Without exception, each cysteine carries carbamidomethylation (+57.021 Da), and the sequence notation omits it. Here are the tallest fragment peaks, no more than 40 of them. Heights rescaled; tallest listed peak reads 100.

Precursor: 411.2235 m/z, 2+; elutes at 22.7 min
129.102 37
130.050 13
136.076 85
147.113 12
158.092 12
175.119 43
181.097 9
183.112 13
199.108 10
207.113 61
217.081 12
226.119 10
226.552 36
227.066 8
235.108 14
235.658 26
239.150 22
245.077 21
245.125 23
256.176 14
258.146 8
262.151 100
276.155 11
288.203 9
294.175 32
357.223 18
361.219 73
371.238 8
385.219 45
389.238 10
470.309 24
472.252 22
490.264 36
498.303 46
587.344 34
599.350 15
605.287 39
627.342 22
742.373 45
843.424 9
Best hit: YAPTIEK [tentative, 55%]
What each peak is:
129.102 37 y1-H2O
130.050 13 ?
136.076 85 imm(Y)
147.113 12 y1
158.092 12 ?
175.119 43 ?
181.097 9 ?
183.112 13 ?
199.108 10 ?
207.113 61 a2
217.081 12 ?
226.119 10 ?
226.552 36 ?
227.066 8 ?
235.108 14 b2
235.658 26 ?
239.150 22 ?
245.077 21 ?
245.125 23 ?
256.176 14 ?
258.146 8 y2-H2O
262.151 100 ?
276.155 11 y2
288.203 9 ?
294.175 32 y5 2+
357.223 18 ?
361.219 73 ?
371.238 8 ?
385.219 45 ?
389.238 10 y3
470.309 24 ?
472.252 22 ?
490.264 36 ?
498.303 46 ?
587.344 34 y5
599.350 15 ?
605.287 39 ?
627.342 22 ?
742.373 45 ?
843.424 9 ?

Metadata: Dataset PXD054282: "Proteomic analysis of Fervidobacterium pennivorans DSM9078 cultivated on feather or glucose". Species: Fervidobacterium pennivorans DSM 9078. Experimental condition: strain: DSM 9078; genome: CP003260. Digest: trypsin. Which instrument? Orbitrap Exploris 480.